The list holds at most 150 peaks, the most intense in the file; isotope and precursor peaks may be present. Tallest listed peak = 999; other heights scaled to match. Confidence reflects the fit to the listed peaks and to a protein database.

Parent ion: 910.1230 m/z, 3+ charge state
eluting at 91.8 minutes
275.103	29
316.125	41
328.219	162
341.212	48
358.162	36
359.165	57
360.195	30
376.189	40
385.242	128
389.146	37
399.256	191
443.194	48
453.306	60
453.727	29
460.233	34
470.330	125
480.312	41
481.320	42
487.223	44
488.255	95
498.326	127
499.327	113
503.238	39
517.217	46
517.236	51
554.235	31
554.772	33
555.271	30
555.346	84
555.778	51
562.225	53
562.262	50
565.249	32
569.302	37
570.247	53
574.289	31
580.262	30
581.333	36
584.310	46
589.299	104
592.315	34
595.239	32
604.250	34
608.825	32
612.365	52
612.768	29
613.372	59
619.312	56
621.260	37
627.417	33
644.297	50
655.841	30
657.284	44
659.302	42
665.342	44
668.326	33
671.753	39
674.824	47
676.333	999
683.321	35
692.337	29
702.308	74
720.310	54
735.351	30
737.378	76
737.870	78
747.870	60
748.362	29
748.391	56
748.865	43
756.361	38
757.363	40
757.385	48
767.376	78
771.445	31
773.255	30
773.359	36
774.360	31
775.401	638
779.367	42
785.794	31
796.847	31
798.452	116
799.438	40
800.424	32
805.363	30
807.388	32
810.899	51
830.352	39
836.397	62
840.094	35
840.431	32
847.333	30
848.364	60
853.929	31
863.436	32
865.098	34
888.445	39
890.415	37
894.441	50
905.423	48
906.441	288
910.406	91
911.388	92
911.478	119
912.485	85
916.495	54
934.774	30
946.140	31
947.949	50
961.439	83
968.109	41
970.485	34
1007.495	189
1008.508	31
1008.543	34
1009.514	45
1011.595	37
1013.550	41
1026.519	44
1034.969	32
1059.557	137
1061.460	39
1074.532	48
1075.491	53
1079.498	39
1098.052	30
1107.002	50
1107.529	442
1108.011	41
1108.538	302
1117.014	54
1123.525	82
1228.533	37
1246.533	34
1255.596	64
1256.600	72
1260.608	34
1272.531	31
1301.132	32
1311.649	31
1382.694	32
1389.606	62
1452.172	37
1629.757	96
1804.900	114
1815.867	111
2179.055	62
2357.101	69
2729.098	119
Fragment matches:
y3 +ANR: 360.20
y4 +Q: 488.26
y5 +T: 589.30
y6 +S: 676.33
y7 +V: 775.40
y8 +M: 906.44
y8(2+): 453.73
y9 +T: 1007.50
y10(2+) +T: 554.77
y11 +F: 1255.60
y12(2+) +Q: 692.34
y13(2+) +Q: 756.36
b3 +TLL: 328.22
b4 +A: 399.26
b5 +V: 498.33
b6 +G: 555.35
b7 +G: 612.37
b8 +W: 798.45
b10 +NF: 1059.56
y6-NH3: 659.30
y7-H2O: 757.39
y12-H2O(2+): 683.32
y20-H2O(2+): 1107.00
b5-H2O: 480.31
b17-H2O: 1804.90
a5: 470.33
y10(2+) isotope: 555.27
y11 isotope: 1256.60
Candidate peptides:
#1 TLLAVGGWNFGTQQFTTMVSTQANR | 0.99
Chemical formula: C120H186N34O37S
Monoisotopic mass: 2727.3439 Da
Precursor error: +1.2 ppm
Explained intensity: 38%
Backbone bonds with an ion: 18 of 24
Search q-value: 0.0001
Protein match: chitinase (LOC116043514, A0A8D0AGS5)
Order taken from the database: T1-L3, N9-F10, G11-T12, A23-R25

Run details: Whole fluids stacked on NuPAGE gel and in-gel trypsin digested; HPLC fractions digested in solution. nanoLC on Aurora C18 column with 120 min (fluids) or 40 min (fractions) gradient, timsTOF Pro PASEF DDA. The protease here was trypsin. The peptides were measured on timsTOF Pro.